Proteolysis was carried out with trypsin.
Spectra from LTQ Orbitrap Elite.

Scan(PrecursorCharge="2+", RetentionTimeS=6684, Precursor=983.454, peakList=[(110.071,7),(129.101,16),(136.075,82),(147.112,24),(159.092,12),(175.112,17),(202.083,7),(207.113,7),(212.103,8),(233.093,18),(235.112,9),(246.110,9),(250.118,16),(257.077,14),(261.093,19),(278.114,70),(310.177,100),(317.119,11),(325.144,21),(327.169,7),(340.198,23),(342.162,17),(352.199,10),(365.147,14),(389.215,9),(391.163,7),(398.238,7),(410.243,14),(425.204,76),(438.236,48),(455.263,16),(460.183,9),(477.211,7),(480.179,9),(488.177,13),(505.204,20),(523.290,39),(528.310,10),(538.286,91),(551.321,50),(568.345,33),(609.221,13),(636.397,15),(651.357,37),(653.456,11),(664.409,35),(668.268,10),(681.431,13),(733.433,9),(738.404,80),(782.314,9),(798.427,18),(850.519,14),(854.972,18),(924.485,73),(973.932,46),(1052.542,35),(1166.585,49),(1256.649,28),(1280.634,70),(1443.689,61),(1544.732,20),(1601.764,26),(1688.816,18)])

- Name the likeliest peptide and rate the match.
  YNSGTYNNQWTVLDYK
Conf.: 0.99

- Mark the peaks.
  y2 = 310.177 | y4 = 538.286 | imm(Y) = 136.075 | y6 = 738.404 | y3 = 425.204 | y7 = 924.485 | y10 = 1280.634 | b2 = 278.114 | y11 = 1443.689 | y9 = 1166.585 | y8 = 1052.542 | y13 = 1601.764 | y1 = 147.112 | b5-H2O = 505.204 | y12 = 1544.732 | y1-H2O = 129.101 | a2 = 250.118 | b3 = 365.147 | imm(W) = 159.092 | b6-H2O = 668.268 | internal SGT = 246.110 | b7-H2O = 782.314 | internal NS = 202.083

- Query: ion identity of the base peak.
  Ion y2 is the peak at m/z 310.177: the last 2 residues (YK), charge 1+.

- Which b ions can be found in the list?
  b2 and b3.

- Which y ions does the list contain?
  y1, y2, y3, y4, y6, y7, y8, y9, y10, y11, y12 and y13.

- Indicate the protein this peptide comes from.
  Phospholipase B-like (HPBE_LOCUS17195, A0A3P8EH69), residues 356 to 371.